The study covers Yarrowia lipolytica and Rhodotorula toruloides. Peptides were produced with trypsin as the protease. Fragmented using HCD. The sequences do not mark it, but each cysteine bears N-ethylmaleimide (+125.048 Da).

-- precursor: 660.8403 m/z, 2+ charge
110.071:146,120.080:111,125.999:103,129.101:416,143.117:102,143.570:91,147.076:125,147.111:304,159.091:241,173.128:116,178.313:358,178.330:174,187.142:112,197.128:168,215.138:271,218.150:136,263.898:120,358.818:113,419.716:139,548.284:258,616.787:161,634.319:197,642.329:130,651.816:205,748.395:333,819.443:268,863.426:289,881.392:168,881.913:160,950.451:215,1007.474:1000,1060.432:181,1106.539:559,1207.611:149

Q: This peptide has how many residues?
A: Peptide length = 13 residues.

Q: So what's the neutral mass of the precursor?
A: Mass (neutral) 1319.666 Da, computed as (m/z − 1.00728) × 2.

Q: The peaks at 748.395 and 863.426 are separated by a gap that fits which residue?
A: Peak-to-peak difference 115.031; matches aspartate (D), residue mass 115.027.

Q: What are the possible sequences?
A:
- ITVGSDSLTANSR | 99%

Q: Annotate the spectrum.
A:
1007.474 → y10
1106.539 → y11
748.395 → y7
863.426 → y8
215.138 → b2
548.284 → y5
950.451 → y9
197.128 → b2-18
1207.611 → y12
187.142 → a2

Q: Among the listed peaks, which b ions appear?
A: b2.

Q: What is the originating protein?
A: RNA helicase (Rt10032_c11g4574, A0A511KJJ9, Rhodotorula toruloides), residues 407 to 419 (not unique: other genes encoding it, 2).

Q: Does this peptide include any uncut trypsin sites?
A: Missed sites: 0.